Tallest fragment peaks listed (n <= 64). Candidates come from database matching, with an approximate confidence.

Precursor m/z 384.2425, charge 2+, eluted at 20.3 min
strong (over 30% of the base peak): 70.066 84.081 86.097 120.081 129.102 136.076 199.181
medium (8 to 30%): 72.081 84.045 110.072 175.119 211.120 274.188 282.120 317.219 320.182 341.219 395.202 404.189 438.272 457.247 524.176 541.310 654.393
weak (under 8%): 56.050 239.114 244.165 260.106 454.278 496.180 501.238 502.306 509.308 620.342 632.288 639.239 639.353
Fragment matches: imm K-NH3 84.08 | imm L/I 86.10 | imm H 110.07 | y1-H2O 129.10 | a2 199.18 | SHG internal 282.12 | y3 317.22 | ISHG internal 395.20 | y4 454.28 | y5 541.31 | y6 654.39
ID: IISHGIK
Confidence: probable, 95%
Mods: none
Calculated monoisotopic mass: 766.4701 Da
Precursor error: +0.4 ppm
Backbone bonds with an ion: 4 of 6

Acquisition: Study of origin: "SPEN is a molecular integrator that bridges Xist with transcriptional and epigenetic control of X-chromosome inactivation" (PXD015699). The biological material was derived from Mus musculus. Recorded for this sample: material: nuclear extract; extract: GFP-trap immunoprecipitate. The digestion used trypsin. Which instrument and fragmentation? Q Exactive HF-X and HCD.